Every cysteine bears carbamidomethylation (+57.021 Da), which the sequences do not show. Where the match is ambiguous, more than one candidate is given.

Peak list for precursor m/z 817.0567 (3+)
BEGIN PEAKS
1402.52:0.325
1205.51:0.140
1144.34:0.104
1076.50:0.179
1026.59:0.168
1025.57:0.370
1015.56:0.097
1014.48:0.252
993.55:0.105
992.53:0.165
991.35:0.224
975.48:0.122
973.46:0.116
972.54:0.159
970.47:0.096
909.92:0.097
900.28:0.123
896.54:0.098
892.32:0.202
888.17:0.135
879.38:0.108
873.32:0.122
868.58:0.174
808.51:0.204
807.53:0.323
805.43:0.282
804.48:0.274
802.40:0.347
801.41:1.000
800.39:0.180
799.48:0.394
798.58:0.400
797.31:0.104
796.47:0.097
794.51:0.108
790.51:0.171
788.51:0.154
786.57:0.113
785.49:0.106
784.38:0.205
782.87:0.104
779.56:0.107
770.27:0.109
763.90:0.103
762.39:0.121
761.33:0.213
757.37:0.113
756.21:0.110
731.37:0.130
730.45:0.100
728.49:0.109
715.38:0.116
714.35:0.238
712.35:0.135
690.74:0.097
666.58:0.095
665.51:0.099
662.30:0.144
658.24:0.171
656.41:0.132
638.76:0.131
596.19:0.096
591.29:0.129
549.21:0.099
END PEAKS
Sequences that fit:
1. EQINEFMVDDDVNVSPQTLQK: highly likely
Mods: none
Theoretical neutral mass: 2448.1479 Da
Precursor error: +0.2 ppm
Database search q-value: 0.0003
From protein: Tyrosinase copper-binding domain-containing protein (KP509_03G064800, A0A8T2V7L2)
Organism: Ceratopteris richardii
Observed mass: 2448.148 Da
Peaks accounted for: 596.19 = b5-H2O | 714.35 = y6 | 715.38 = y6 13C | 761.33 = b6 | 762.39 = b6 13C | 779.56 = y14²⁺ | 784.38 = y7-NH3 | 785.49 = y7-NH3 13C | 801.41 = y7 | 802.40 = y7 13C | 868.58 = b15²⁺ | 892.32 = b7 | 991.35 = b8 | 992.53 = b8 13C | 1014.48 = y9 | 1015.56 = y9 13C

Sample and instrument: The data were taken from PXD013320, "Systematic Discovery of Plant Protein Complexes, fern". The sample comes from Ceratopteris richardii. The sample: run type: fraction series; material: frond extract; extract: native extract, size exclusion chromatography. Digested with trypsin. Data were collected on Orbitrap Fusion. Expect fragment mass errors of up to 0.5 m/z.